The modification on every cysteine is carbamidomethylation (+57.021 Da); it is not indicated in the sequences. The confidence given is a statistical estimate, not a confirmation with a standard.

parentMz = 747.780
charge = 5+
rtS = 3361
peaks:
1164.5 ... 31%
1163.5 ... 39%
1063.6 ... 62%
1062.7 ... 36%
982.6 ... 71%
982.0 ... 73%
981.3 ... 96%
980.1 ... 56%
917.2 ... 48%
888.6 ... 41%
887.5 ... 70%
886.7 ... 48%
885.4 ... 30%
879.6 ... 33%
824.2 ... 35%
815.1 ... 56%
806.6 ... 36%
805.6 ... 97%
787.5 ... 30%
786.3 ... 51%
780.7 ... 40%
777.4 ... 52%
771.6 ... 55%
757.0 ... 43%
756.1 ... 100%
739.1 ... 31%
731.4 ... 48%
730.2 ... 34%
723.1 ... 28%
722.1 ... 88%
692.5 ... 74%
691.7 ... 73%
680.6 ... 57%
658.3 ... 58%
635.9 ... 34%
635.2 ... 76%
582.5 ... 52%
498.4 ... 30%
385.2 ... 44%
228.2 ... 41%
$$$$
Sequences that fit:
1. KPPVFDQHLTPVTVSEGEYVQLSCHVQGSEPIR as its M+1 isotope | 85%
2. other | 15%
Mods: only the fixed ones | Intensity explained: 34% | Cleavages seen: 12 of 32 | Protein match: Titin (TTN, Q8WZ42) | Neutral mass: 3733.864 Da (M+1 peak)
Peak annotations: 385.2 [y3]; 658.3 [y6]; 786.3 [y7]; 885.4 [y8]; 980.1 [y17 2+]; 1062.7 [b9]; 1163.5 [b10]; 582.5 [b10 2+]; 680.6 [b12 2+]; 780.7 [b14 2+]; 824.2 [b15 2+]; 917.2 [b17 2+]; 981.3 [b18 2+]; 787.5 [y7 isotope]; 1164.5 [b10 isotope]

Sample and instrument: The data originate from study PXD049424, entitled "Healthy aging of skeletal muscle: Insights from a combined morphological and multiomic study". Taxon: Homo sapiens. Recorded for this sample: material: skeletal muscle biopsy; clinical group: healthy (no neuromuscular disorder); extract: whole tissue protein lysate, tryptic digest. Proteolysis: trypsin. Acquisition details: instrument Orbitrap Fusion Lumos, fragmentation HCD. Fragment masses are of low resolution, good to about 0.5 m/z.